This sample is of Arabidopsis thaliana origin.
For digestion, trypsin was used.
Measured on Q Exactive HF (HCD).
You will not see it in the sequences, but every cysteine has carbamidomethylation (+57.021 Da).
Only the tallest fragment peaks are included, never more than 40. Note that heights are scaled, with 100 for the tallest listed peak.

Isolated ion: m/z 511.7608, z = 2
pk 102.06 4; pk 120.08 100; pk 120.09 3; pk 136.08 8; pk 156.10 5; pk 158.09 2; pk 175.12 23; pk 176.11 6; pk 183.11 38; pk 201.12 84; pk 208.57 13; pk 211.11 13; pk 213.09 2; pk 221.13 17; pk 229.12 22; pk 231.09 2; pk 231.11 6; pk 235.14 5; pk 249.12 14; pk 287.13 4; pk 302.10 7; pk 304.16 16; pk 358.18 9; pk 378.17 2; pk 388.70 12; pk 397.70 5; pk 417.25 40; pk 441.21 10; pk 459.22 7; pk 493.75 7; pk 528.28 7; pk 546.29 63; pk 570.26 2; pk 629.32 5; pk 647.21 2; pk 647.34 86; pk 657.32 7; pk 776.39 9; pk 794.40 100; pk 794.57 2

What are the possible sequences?
EVFTELER
Confidence: 0.99
Alternative assignments: none close

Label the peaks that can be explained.
102.06 (a1), 120.08 (Imm-F), 158.09 (y1-NH3), 175.12 (y1), 201.12 (a2), 211.11 (b2-H2O), 221.13 (FT-CO internal), 229.12 (b2), 231.11 (FT-H2O internal), 249.12 (FT internal), 287.13 (y2-NH3), 304.16 (y2), 358.18 (b3-H2O), 378.17 (FTE internal), 388.70 (y6-H2O^2), 397.70 (y6^2), 417.25 (y3), 459.22 (b4-H2O), 528.28 (y4-H2O), 546.29 (y4), 629.32 (y5-H2O), 647.34 (y5), 776.39 (y6-H2O), 794.40 (y6)

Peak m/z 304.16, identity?
The signal at m/z 304.16 is annotated y2: the last 2 residues (ER), charge 1+.